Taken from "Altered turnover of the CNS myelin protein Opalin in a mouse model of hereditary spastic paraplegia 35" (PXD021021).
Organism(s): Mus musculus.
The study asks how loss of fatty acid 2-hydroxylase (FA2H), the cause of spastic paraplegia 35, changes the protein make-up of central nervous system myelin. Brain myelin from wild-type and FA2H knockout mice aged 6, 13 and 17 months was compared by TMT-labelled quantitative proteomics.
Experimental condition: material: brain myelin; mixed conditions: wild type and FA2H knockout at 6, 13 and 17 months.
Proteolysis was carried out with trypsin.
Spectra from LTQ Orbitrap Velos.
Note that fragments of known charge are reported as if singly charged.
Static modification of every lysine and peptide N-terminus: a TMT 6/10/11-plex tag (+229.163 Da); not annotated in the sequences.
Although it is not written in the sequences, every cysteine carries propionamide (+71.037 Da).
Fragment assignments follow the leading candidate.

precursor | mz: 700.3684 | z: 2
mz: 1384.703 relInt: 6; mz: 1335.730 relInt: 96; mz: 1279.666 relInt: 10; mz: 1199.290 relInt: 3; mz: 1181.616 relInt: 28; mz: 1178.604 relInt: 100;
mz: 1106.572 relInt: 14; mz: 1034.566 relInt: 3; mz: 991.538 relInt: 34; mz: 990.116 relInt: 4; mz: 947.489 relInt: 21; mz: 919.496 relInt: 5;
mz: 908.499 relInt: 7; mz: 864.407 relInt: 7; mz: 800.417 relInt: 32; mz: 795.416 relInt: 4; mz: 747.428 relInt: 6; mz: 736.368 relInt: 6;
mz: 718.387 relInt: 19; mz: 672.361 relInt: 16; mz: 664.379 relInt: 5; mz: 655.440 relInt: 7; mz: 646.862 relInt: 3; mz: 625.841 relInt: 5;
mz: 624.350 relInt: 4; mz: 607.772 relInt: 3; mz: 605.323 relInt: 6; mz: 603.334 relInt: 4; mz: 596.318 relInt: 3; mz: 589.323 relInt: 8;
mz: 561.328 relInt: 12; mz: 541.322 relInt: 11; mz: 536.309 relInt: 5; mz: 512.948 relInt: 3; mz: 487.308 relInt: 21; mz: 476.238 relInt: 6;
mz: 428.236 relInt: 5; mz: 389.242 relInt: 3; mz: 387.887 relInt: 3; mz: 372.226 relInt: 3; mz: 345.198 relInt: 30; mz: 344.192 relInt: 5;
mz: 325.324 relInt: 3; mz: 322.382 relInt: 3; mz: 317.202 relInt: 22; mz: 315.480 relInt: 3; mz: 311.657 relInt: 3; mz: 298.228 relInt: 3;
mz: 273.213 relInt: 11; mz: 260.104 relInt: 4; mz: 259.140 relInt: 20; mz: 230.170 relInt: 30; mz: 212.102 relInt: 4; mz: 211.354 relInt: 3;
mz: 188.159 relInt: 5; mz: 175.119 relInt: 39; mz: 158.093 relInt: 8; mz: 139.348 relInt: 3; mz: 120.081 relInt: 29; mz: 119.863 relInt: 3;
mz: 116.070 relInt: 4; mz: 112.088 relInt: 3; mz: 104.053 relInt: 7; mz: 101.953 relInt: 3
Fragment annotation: 175.119 y1, 536.309 y4, 664.379 y5, 795.416 y6, 908.499 y7, 345.198 b1, 605.323 b3, 736.368 b4, 864.407 b5, 158.093 y1-NH3, 259.140 y2-NH3, 372.226 y3-NH3, 991.538 y8-CH4SO, 428.236 b2-CH4SO, 541.322 b3-CH4SO, 672.361 b4-CH4SO, 800.417 b5-CH4SO, 947.489 b6-CH4SO, 1106.572 b7-H2O, 317.202 a1, 104.053 imm. M, 112.088 imm. R-NH3, 120.081 imm. F, 230.170 tag ion
Best candidate: DM[+15.9949]IMQFITR
Chance of being right: 80%
Other possibilities: DMIM[+15.9949]QFITR - 15%
Precursor neutral mass: 1398.722 Da